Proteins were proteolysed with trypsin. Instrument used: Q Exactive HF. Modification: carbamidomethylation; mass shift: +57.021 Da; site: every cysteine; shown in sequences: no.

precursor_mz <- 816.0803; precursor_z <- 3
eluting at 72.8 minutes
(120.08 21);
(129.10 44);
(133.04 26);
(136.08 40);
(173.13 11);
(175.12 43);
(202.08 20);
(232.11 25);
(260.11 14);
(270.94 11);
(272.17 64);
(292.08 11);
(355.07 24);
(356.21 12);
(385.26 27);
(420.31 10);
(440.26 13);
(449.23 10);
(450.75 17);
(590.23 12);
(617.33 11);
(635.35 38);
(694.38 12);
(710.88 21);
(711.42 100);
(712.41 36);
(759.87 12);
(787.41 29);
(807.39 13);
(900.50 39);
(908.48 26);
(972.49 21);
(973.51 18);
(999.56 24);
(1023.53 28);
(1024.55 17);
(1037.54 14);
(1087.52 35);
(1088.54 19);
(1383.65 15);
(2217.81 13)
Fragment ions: 175.12 = y1 +R; 272.17 = y2 +P; 385.26 = y3 +L; 711.42 = y6 +PTQ; 356.21 = y6²⁺; 972.49 = y8 +NM(ox); 1087.52 = y9 +D; 908.48 = y16²⁺; 202.08 = b2 +NS; 787.41 = b8; 900.50 = b9 +L; 450.75 = b9²⁺; 999.56 = b10 +V; 694.38 = y6-NH3; 1023.53 = y9-CH4SO; 232.11 = VC-CO internal; 260.11 = VC internal; 120.08 = imm(F); 133.04 = imm(C(cam))
Hits:
* NSFKGPGVLVCSIDNM(ox)PTQLPR	99%
Modifications: oxidation on M16; Chemical formula: C105H172N30O33S2; Calculated mass: 2445.2145 Da